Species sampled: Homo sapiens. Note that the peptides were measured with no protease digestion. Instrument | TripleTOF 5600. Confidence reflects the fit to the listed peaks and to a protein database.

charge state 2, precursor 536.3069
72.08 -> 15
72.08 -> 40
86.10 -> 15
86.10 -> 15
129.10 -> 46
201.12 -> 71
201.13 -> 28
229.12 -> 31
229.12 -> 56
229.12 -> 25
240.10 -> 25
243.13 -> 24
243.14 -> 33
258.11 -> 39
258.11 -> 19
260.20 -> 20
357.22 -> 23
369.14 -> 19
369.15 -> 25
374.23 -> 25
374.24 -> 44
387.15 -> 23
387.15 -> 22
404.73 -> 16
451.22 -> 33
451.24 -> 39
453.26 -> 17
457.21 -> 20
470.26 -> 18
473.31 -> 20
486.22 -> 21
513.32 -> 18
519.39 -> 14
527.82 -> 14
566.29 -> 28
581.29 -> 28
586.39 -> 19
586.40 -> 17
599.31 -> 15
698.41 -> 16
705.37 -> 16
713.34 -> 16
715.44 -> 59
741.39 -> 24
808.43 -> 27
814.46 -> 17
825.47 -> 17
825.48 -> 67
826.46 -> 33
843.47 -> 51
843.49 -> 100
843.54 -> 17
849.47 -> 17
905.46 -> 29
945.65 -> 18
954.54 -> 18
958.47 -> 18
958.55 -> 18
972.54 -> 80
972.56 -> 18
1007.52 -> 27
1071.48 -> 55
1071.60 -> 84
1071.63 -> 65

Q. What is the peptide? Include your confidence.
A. {"VEQELVNKL": "99%"}

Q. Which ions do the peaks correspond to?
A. {"immonium V": 72.08, "immonium L/I": 86.10, "a2": 201.12, "b2": 229.12, "y2": 260.20, "y3-NH3": 357.22, "int(EQE-H2O)": 369.14, "y3": 374.24, "int(EQE)": 387.15, "int(QELV)": 470.26, "y4": 473.31, "b4": 486.22, "b5-H2O": 581.29, "y5": 586.39, "b5": 599.31, "y6-NH3": 698.41, "y6": 715.44, "y7-H2O": 825.48, "y7-NH3": 826.46, "y7": 843.49, "y8": 972.54, "precursor": 1071.60}